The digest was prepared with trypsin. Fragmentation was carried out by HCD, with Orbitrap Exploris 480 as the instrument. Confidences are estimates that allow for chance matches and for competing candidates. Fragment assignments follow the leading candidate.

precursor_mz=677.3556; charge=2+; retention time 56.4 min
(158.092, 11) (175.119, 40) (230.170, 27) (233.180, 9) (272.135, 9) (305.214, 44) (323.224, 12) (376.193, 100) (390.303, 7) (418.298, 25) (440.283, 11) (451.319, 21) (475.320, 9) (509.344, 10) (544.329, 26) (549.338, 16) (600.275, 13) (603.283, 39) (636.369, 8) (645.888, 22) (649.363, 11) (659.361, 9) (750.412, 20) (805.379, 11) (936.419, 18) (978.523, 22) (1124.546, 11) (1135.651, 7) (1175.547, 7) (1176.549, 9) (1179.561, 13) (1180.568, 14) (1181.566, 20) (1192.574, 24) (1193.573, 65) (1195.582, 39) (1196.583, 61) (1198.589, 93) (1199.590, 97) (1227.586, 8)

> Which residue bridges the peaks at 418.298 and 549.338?
The two peaks differ by 131.040; this matches methionine (M), residue mass 131.040.

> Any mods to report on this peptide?
Yes, this peptide has a TMTpro tag on the N-terminus.

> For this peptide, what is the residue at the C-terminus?
R (arginine).

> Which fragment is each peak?
175.119 -> y1 +R, 376.193 -> y3 +SN, 805.379 -> y7, 936.419 -> y8 +M, 418.298 -> b1 +(+304.21)-L, 549.338 -> b2 +M, 636.369 -> b3 +S, 750.412 -> b4 +N, 978.523 -> b6 +LD, 158.092 -> y1-NH3, 272.135 -> y2-NH3, 390.303 -> a1, 305.214 -> intact tag

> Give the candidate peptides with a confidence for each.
{"(+304.21)-LMSNLDSNR": "99%"}

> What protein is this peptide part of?
Protein S100-A4 (S100A4, P26447), residues 58 to 66.

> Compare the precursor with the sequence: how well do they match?
The deviation from the calculated m/z of 677.3594 is -5.6 ppm.

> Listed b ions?
b1, b2, b3, b4 and b6.